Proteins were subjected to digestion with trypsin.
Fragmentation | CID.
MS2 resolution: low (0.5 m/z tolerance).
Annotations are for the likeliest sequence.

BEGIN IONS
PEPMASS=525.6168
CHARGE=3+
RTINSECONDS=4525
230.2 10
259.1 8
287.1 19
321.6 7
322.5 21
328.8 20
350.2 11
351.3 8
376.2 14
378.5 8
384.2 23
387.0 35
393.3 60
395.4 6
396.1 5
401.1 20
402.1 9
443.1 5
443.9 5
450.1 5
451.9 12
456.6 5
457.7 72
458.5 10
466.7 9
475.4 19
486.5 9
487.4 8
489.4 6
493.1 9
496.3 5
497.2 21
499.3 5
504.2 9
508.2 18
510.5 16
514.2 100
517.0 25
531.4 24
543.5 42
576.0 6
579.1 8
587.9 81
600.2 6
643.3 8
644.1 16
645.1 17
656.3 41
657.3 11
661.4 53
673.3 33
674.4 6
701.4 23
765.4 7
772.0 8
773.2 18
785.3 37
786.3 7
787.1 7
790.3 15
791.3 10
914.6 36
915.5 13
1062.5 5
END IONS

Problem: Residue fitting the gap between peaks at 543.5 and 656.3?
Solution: Difference 112.8, in line with leucine or isoleucine (L/I) (residue mass 113.1).

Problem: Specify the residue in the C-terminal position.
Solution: Asparagine, symbol N.

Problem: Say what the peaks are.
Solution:
  230.2 y2 +PN
  287.1 y3 +G
  401.1 y4 +N
  514.2 y5 +I
  661.4 y6 +F
  790.3 y7 +E
  543.5 b3 +[+229.1629]-LAE
  656.3 b4 +L
  785.3 b5 +E
  393.3 b5^2
  914.6 b6 +E
  457.7 b6^2
  531.4 b7^2 +F
  587.9 b8^2 +I
  645.1 b9^2 +N
  673.3 b10^2 +G
  496.3 y5-18
  497.2 y5-17
  657.3 b4 13C
  786.3 b5 13C
  791.3 y7 13C
  915.5 b6 13C

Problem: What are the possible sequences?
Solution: [+229.1629]-LAELEEFINGPN
Certainty: fairly high, 90%

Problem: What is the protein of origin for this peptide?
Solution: Clathrin heavy chain 1 (CLTC, Q00610), residues 1183 to 1194.

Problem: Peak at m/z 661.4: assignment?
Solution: It is y6 at m/z 661.4: the last 6 residues (FINGPN), charge 1+.

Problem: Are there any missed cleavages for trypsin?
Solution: Missed sites: 0.

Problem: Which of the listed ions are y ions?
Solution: y2, y3, y4, y5, y6 and y7.